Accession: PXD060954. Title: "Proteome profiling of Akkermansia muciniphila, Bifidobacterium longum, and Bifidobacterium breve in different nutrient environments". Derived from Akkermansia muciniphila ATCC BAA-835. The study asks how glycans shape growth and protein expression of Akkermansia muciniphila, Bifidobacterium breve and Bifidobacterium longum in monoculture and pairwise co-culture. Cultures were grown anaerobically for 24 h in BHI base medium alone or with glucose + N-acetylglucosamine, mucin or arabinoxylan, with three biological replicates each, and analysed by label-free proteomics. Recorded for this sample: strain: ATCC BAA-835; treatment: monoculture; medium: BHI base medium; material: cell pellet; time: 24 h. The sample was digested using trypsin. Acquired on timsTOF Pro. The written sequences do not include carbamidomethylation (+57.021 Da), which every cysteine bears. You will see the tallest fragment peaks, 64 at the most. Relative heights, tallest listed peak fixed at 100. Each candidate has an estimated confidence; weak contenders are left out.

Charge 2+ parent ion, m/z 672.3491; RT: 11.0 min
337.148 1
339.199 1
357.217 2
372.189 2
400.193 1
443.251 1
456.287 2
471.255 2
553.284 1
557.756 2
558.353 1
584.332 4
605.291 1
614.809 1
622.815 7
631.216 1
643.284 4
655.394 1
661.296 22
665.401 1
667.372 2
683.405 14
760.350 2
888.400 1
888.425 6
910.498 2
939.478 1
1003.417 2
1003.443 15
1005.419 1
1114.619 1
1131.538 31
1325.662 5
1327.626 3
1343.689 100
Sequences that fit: {"VLKDQVPEEMR": "99%"}
PTMs: none
Elemental formula: C57H98N16O19S
Theoretical neutral mass: 1342.6915 Da
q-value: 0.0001
Protein match: Sulfatase (Amuc_1074, B2UR15)
Species: Akkermansia muciniphila
Neutral mass: 1342.684 Da
Residues whose order the peaks leave open: P7-R11
Fragment ions: b4 at 456.29, int. KDQV at 471.26, y9-NH3²⁺ at 557.76, b5 at 584.33, y10²⁺ at 622.82, y5-H2O at 643.28, y5 at 661.30, b6-H2O at 665.40, b6 at 683.41, y6 at 760.35, y7 at 888.43, y8 at 1003.44, y9 at 1131.54, precursor at 1343.69